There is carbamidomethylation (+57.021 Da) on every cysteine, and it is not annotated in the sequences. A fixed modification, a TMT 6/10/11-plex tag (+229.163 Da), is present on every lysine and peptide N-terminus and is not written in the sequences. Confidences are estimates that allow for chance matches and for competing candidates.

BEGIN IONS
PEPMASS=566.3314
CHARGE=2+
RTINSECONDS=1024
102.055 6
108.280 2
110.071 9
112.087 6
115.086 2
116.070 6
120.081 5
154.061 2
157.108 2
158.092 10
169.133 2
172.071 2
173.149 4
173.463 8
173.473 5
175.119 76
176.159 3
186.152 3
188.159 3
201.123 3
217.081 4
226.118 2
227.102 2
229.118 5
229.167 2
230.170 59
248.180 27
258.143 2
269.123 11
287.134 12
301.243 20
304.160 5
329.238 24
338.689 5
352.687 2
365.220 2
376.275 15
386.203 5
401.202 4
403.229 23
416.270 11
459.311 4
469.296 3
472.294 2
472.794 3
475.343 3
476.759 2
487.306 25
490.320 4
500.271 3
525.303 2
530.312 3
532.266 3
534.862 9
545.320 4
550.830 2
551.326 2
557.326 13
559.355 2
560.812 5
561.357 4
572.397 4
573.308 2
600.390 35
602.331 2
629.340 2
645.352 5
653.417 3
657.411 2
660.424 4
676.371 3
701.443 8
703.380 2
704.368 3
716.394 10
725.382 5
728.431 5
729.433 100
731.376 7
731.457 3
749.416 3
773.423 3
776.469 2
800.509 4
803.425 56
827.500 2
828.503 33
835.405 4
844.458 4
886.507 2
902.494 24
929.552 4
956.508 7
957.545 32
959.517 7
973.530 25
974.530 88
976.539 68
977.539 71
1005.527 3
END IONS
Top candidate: VSALEVER
Probability: 0.99
Chemical formula: C46[13C]4H87N12[15N]O16; Explained intensity: 53%; Species: Chaetomium thermophilum; Observed mass: 1130.648 Da; Order taken from the database: none
Peak annotations: b5 (729.433), y1 (175.119), whole tag (230.170), y7 (803.425), b4 (600.390), b6 (828.503), b7 (957.545), b3 (487.306), b1 (329.238), y3 (403.229), a1 (301.243), p-H2O^2 (557.326), y2-NH3 (287.134), b2 (416.270), y1-NH3 (158.092), y6 (716.394), a5 (701.443), imm R-NH3 (112.087), imm E (102.055), y5 (645.352), int. EV (229.118), y3-NH3 (386.203), y2 (304.160), int. SALE (401.202), a7 (929.552), a3 (459.311), a4 (572.397), a6 (800.509), b3-H2O (469.296), int. EV-CO (201.123), y1-H2O (157.108)

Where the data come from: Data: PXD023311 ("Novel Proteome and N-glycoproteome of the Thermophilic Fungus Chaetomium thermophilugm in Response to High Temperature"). The material is from Thermochaetoides thermophila. Conditions of this sample: strain: CGMCC 3.17990; material: mycelium; medium: CCM medium; time: 3 days growth; temperature: 30, 50 and 55 °C mixed in one TMT set; fraction: 10. The proteins were cleaved with trypsin. How were the spectra acquired? On Q Exactive Plus, using HCD.